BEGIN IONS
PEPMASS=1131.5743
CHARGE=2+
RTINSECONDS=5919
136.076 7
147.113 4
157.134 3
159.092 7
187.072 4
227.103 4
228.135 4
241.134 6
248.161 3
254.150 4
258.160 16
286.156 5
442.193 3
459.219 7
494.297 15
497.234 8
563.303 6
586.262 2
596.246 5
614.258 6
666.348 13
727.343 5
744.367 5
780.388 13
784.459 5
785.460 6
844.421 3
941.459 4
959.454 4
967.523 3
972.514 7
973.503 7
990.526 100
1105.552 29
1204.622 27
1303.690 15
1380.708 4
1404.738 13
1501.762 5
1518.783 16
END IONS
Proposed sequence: WVGSSNLNTVVDPLNGDSFIK, 0.99
Elemental formula: C101H156N26O33
Monoisotopic mass: 2261.1328 Da
Matched intensity: 81%
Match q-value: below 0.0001
Source protein: Aldehyde dehydrogenase (KK1_001719, A0A151SL32)
Residues: 60-80
Species: Cajanus cajan
Measured neutral mass: 2261.134 Da
Matched peaks:
147.113 y1
159.092 immonium W
228.135 NL internal
258.160 a2
286.156 b2
494.297 y4
497.234 PLNGD internal
614.258 b6-NH3
666.348 y6
727.343 b7-NH3
744.367 b7
780.388 y7
959.454 b9
972.514 y9-H2O
973.503 y9-NH3
990.526 y9
1105.552 y10
1204.622 y11
1303.690 y12
1404.738 y13
1501.762 y14-NH3
1518.783 y14

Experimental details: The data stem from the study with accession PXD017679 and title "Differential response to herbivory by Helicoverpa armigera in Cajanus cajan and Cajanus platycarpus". Taxon: Cajanus cajan. The sample: material: leaf. The sample was digested using trypsin. Spectra were acquired on Q Exactive HF.